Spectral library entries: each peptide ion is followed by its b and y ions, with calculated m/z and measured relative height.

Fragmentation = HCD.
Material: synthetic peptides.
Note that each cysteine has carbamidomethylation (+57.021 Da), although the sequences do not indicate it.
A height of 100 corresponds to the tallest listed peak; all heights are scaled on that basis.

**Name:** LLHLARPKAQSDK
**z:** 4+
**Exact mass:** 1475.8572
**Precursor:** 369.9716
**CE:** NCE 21
# m/z	height	ion
147.1128	3	y(1)+
227.1754	4	b(2)+
310.5396	1	b(8)+++
334.1893	1	y(9)+++
352.7319	1	b(6)++
364.2343	1	b(3)+
371.8840	5	y(10)+++
387.2112	1	y(7)++
417.5703	100	y(11)+++
444.2578	3	b(12)+++
455.2650	45	y(12)+++
477.2303	1	y(4)+
500.7803	5	y(9)++
557.3224	12	y(10)++
625.8518	1	y(11)++

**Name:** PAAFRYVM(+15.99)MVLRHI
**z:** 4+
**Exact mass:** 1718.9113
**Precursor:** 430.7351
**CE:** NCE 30
# m/z	height	ion
132.1019	48	y(1)+
169.0972	28	b(2)+
269.1608	23	y(2)+
403.2214	37	b(7)++
425.2619	18	y(3)+
476.7391	48	b(8)++
530.2795	13	b(13)+++
538.3460	100	y(4)+
637.4144	29	y(5)+
768.4549	22	y(6)+

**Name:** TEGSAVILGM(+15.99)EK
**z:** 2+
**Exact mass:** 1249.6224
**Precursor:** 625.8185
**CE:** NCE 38
# m/z	height	ion
147.1128	11	y(1)+
231.0975	100	b(2)+
276.1554	21	y(2)+
288.1190	29	b(3)+
375.1510	5	b(4)+
423.1908	22	y(3)+
446.1881	7	b(5)+
480.2122	79	y(4)+
545.2566	5	b(6)+
575.2946	4	y(11)++
593.2963	65	y(5)+
706.3804	52	y(6)+
805.4488	20	y(7)+
876.4859	10	y(8)+
963.5179	6	y(9)+
1020.5394	18	y(10)+

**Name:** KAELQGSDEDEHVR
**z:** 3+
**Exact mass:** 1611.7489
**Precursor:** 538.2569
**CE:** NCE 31
# m/z	height	ion
175.1190	91	y(1)+
206.1268	52	y(3)++
270.6481	42	y(4)++
274.1874	68	y(2)+
285.6659	29	b(5)++
314.1767	26	b(6)++
328.1616	45	y(5)++
329.1819	30	b(3)+
392.6828	49	y(6)++
411.2463	93	y(3)+
442.2660	55	b(4)+
522.2231	78	y(9)++
540.2889	68	y(4)+
586.2523	36	y(10)++
627.3461	42	b(6)+
642.7944	43	y(11)++
655.3158	96	y(5)+
670.2917	36	b(12)++
707.3157	47	y(12)++
742.8342	62	y(13)++
784.3584	54	y(6)+
829.4050	43	b(8)+
899.3854	63	y(7)+
1043.4388	100	y(9)+

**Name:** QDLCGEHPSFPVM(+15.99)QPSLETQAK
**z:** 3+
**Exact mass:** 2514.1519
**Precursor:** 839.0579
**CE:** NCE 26
# m/z	height	ion
147.1128	2	y(1)+
244.0928	11	b(2)+
357.1768	8	b(3)+
437.2375	19	y(8)++
447.2562	6	y(4)+
574.7844	15	y(10)++
576.2988	6	y(5)+
634.7719	3	b(11)++
672.8450	37	y(12)++
684.3061	8	b(12)++
689.3828	6	y(6)+
746.3792	3	y(13)++
757.8238	13	b(13)++
776.4149	9	y(7)+
821.8531	11	b(14)++
838.4216	85	y(15)++
840.3305	8	b(7)+
873.4677	100	y(8)+
999.9831	10	y(18)++
1001.5262	16	y(9)+
1079.9984	16	y(19)++
1136.5405	17	y(20)++
1148.5616	22	y(10)+
1171.4836	16	b(10)+
1194.0540	2	y(21)++
1247.6300	2	y(11)+
1344.6827	11	y(12)+
1367.6049	11	b(12)+